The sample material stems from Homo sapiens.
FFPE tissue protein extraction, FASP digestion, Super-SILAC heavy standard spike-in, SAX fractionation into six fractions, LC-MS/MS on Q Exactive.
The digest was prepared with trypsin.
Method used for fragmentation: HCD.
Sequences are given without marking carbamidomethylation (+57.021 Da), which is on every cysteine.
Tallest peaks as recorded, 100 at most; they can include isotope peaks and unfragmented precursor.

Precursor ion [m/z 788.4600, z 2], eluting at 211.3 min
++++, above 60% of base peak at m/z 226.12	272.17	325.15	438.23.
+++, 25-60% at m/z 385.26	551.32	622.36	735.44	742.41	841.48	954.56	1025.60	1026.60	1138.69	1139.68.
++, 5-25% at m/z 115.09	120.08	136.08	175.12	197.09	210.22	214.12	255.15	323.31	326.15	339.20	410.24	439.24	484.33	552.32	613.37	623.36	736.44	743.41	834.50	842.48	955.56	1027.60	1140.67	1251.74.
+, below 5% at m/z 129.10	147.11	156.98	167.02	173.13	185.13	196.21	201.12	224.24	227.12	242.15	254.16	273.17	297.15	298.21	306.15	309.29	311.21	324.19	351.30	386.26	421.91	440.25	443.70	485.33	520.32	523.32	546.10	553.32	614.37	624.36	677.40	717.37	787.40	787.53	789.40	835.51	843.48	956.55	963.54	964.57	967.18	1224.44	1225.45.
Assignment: [+42.0106]-GPQLLALVEEVLPR - 99%
PTMs: acetylation on the N-terminus; Monoisotopic mass: 1574.9032 Da; Species: Homo sapiens
Annotation:
175.12: y1
272.17: y2
385.26: y3
484.33: y4
613.37: y5
742.41: y6
841.48: y7
954.56: y8
1025.60: y9
1138.69: y10
197.09: b2
325.15: b3
438.23: b4
551.32: b5
622.36: b6
735.44: b7
834.50: b8
963.54: b9
254.16: y2-H2O
255.15: y2-NH3
297.15: a3
410.24: a4
523.32: a5
185.13: int LA
226.12: int PQ
242.15: int QL
298.21: int LLA
339.20: int PQL
227.12: int PQ iso1
273.17: y2 iso1
326.15: b3 iso1
386.26: y3 iso1
439.24: b4 iso1
485.33: y4 iso1
552.32: b5 iso1
614.37: y5 iso1
623.36: b6 iso1
624.36: b6 iso2
736.44: b7 iso1
743.41: y6 iso1
835.51: b8 iso1
842.48: y7 iso1
843.48: y7 iso2
955.56: y8 iso1
1026.60: y9 iso1
1027.60: y9 iso2